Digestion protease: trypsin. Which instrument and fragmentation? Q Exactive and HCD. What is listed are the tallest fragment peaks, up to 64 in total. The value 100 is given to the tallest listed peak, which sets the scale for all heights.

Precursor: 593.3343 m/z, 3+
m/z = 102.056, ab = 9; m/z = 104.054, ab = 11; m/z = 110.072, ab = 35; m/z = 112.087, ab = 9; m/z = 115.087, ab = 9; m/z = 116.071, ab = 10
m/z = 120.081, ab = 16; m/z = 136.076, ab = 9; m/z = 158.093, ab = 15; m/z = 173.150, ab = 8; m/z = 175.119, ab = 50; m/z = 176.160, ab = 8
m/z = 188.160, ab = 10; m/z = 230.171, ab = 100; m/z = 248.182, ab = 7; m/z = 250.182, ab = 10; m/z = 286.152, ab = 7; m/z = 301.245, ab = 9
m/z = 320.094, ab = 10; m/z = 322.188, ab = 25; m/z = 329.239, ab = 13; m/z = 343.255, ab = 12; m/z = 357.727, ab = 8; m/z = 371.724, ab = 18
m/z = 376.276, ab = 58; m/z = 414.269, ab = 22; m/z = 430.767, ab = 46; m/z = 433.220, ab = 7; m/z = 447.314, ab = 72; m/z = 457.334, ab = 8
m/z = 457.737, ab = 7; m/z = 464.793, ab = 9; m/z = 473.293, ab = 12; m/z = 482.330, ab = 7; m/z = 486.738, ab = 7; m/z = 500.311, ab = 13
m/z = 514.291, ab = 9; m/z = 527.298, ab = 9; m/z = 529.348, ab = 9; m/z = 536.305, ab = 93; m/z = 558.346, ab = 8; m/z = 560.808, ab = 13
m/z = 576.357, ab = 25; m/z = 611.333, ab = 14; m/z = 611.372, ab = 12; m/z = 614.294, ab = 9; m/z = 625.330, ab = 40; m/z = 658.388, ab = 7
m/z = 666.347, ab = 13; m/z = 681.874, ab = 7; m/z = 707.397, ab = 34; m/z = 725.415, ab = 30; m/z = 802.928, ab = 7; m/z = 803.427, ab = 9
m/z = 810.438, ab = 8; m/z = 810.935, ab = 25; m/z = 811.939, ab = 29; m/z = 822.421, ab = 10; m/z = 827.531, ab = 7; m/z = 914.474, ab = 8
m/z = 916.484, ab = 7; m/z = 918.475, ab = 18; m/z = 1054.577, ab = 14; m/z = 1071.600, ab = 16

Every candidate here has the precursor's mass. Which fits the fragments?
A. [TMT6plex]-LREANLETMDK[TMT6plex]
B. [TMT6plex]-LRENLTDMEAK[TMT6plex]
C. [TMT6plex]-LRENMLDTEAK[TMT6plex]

[TMT6plex]-LRENLTDMEAK[TMT6plex], labeled B. The b and y ions that match come to 3 for A, 11 for B and 7 for C.

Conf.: 99%
Labelled peaks: y1 = 376.276 | y2 = 447.314 | y3 = 576.357 | y4 = 707.397 | y5 = 822.421 | b1 = 343.255 | b2++ = 250.182 | b4++ = 371.724 | b7 = 1071.600 | b7++ = 536.305 | b9++ = 666.347 | y3-H2O = 558.346 | b2-NH3 = 482.330 | b3-NH3 = 611.372 | b4-NH3 = 725.415 | b7-NH3 = 1054.577 | b7-H2O++ = 527.298 | E immonium = 102.056 | M immonium = 104.054 | R-NH3 immonium = 112.087 | cleaved tag = 230.171